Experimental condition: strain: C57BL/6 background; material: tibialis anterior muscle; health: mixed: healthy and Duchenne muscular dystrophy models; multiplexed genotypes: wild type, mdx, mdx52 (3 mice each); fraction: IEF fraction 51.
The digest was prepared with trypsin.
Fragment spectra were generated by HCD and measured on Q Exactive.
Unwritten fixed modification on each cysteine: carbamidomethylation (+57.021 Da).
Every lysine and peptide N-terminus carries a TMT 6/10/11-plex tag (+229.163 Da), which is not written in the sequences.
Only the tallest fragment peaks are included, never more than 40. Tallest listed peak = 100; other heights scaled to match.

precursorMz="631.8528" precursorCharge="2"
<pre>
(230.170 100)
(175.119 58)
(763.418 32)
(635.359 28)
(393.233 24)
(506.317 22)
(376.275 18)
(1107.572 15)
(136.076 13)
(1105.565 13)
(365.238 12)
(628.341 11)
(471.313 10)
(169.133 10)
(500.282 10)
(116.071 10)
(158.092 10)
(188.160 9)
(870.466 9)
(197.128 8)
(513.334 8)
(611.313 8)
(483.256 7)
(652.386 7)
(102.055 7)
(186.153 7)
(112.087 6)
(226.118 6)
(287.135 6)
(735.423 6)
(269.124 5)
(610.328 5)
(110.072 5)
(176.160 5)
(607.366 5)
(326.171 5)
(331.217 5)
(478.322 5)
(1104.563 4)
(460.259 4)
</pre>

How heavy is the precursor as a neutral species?
Mass (neutral) 1261.691 Da, computed as (m/z − 1.00728) × 2.

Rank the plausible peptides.
YLEQPVER, firm, 99%

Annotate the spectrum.
175.119 is y1; 500.282 is y4; 628.341 is y5; 870.466 is y7; 393.233 is b1; 506.317 is b2; 635.359 is b3; 763.418 is b4; 158.092 is y1-NH3; 287.135 is y2-NH3; 483.256 is y4-NH3; 610.328 is y5-H2O; 611.313 is y5-NH3; 365.238 is a1; 478.322 is a2; 607.366 is a3; 735.423 is a4; 169.133 is internal PV-CO; 197.128 is internal PV; 226.118 is internal QP; 326.171 is internal PVE; 102.055 is immonium E; 112.087 is immonium R-NH3; 136.076 is immonium Y; 230.170 is tag ion